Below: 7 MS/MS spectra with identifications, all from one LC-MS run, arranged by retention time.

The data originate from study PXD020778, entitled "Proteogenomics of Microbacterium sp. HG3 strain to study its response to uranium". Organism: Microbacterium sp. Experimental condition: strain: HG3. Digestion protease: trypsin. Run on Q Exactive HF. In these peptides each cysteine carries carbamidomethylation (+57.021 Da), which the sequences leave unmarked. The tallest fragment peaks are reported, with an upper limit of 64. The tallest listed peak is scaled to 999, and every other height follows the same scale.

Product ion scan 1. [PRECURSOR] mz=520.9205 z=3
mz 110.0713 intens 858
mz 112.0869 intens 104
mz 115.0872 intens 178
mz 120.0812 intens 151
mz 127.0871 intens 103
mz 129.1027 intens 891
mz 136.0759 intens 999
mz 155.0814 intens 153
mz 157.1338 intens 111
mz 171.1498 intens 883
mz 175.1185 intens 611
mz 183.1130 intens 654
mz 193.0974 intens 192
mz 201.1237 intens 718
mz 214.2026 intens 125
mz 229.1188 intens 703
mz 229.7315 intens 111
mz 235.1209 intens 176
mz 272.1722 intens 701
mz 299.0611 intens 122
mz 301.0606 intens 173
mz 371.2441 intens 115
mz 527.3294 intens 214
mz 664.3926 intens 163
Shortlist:
#1 LDAGYETM[Oxidation]HGVVPR | 90%
Calculated mass: 1559.7402 Da | Cleavages seen: 6 of 13 | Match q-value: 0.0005 | Measured neutral mass: 1559.740 Da
Annotated peaks: [(175.12, "y1"), (272.17, "y2"), (371.24, "y3"), (527.33, "y5"), (664.39, "y6"), (229.12, "b2"), (201.12, "a2"), (110.07, "immonium H"), (112.09, "immonium R-17"), (136.08, "immonium Y")]

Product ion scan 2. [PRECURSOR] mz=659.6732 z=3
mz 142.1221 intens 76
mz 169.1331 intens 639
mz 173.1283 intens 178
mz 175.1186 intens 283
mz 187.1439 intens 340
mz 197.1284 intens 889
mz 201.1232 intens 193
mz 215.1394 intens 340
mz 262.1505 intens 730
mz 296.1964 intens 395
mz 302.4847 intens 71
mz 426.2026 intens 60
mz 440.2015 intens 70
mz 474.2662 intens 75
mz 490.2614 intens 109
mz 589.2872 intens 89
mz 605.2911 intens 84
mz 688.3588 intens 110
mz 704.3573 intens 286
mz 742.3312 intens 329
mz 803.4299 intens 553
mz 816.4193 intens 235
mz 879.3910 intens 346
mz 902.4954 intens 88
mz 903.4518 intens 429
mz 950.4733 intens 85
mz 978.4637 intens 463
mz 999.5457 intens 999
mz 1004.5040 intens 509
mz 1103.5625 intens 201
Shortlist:
#1 KGEQPSDHVPVVVDLDSR | 99%
Calculated mass: 1975.9963 Da | Cleavages seen: 10 of 17 | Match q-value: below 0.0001 | Measured neutral mass: 1975.998 Da
Annotated peaks: [(175.12, "y1"), (262.15, "y2"), (490.26, "y4"), (605.29, "y5"), (704.36, "y6"), (803.43, "y7"), (902.50, "y8"), (999.55, "y9"), (742.33, "b7"), (879.39, "b8"), (440.20, "b8^2"), (978.46, "b9"), (426.20, "b4-17"), (950.47, "a9"), (169.13, "internal VP-28"), (197.13, "internal VP"), (296.20, "internal VPV")]

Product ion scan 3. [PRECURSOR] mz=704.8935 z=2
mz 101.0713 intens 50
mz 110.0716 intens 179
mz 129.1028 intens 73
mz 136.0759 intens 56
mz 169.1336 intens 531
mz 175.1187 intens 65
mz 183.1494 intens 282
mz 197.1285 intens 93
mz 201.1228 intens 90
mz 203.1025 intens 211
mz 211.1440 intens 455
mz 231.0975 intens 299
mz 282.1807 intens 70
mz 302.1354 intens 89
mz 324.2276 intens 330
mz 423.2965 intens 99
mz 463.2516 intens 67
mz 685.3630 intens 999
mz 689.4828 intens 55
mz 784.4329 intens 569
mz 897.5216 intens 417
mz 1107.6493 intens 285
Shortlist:
#1 TEAPLIVPSTAGPR | 90%
Calculated mass: 1407.7722 Da | Cleavages seen: 6 of 13 | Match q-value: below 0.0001 | Measured neutral mass: 1407.772 Da
Annotated peaks: [(175.12, "y1"), (685.36, "y7"), (784.43, "y8"), (897.52, "y9"), (1107.65, "y11"), (231.10, "b2"), (302.14, "b3"), (203.10, "a2"), (169.13, "internal VP-28"), (183.15, "internal PL-28"), (197.13, "internal VP"), (211.14, "internal PL"), (282.18, "internal APL"), (324.23, "internal PLI"), (423.30, "internal PLIV")]

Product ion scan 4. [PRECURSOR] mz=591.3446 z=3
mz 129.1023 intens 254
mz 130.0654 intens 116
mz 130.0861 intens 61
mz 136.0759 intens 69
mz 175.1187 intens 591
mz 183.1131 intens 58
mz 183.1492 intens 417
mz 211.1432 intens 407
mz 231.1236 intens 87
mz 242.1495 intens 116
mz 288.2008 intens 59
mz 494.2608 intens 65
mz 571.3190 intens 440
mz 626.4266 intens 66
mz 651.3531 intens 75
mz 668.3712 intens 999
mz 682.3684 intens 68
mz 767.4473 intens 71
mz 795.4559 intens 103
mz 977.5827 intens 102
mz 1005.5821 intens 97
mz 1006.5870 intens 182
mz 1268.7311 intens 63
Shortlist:
#1 KHPATFLPLVPPIADR | 90%
Calculated mass: 1771.0145 Da | Cleavages seen: 6 of 15 | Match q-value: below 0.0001 | Measured neutral mass: 1771.012 Da
Annotated peaks: [(175.12, "y1"), (571.32, "y5"), (668.37, "y6"), (767.45, "y7"), (977.58, "y9"), (682.37, "b6"), (795.46, "b7"), (1005.58, "b9"), (651.35, "y6-17"), (183.15, "internal LP-28"), (211.14, "internal LP"), (494.26, "internal PPIAD")]

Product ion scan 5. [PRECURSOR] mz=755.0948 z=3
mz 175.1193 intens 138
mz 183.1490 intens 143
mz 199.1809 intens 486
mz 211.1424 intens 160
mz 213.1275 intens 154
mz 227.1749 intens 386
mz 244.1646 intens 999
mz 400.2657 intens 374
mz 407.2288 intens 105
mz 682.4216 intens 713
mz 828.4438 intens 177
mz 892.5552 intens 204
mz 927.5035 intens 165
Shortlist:
#1 RILIGEPLTSQQVDDQLLPK | 90%
Calculated mass: 2262.2583 Da | Cleavages seen: 5 of 19 | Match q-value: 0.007 | Measured neutral mass: 2262.263 Da
Annotated peaks: [(244.16, "y2"), (828.44, "y7"), (927.50, "y8"), (682.42, "b6"), (892.56, "b8"), (183.15, "internal PL-28"), (199.18, "internal IL-28"), (211.14, "internal PL"), (227.17, "internal IL")]

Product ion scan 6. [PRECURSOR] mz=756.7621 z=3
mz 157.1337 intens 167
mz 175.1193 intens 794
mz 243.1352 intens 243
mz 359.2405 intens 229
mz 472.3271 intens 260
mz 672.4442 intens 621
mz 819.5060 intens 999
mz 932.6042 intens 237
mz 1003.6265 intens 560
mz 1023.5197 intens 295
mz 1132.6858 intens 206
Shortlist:
#1 ASTGHLLGGTGALEAIFSLLALR | 90%
Calculated mass: 2267.2638 Da | Cleavages seen: 9 of 22 | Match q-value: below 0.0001 | Measured neutral mass: 2267.264 Da
Annotated peaks: [(175.12, "y1"), (359.24, "y3"), (472.33, "y4"), (672.44, "y6"), (819.51, "y7"), (932.60, "y8"), (1003.63, "y9"), (1132.69, "y10"), (1023.52, "b12"), (243.14, "internal LE")]

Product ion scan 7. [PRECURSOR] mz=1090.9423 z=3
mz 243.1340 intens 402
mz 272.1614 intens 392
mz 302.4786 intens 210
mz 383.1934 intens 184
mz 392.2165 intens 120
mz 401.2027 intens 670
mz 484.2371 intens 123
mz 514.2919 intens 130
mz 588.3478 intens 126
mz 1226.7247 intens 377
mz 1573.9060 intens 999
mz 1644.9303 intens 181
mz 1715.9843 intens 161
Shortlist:
#1 SALELTTVADLEAAGLAAPHIVQNILAASALAR | 90%
Calculated mass: 3269.7983 Da | Cleavages seen: 8 of 32 | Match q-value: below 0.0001 | Measured neutral mass: 3269.805 Da
Annotated peaks: [(588.35, "y6"), (1226.72, "y12"), (1573.91, "y15"), (1644.93, "y16"), (1715.98, "y17"), (272.16, "b3"), (401.20, "b4"), (514.29, "b5"), (383.19, "b4-18"), (243.13, "internal LE")]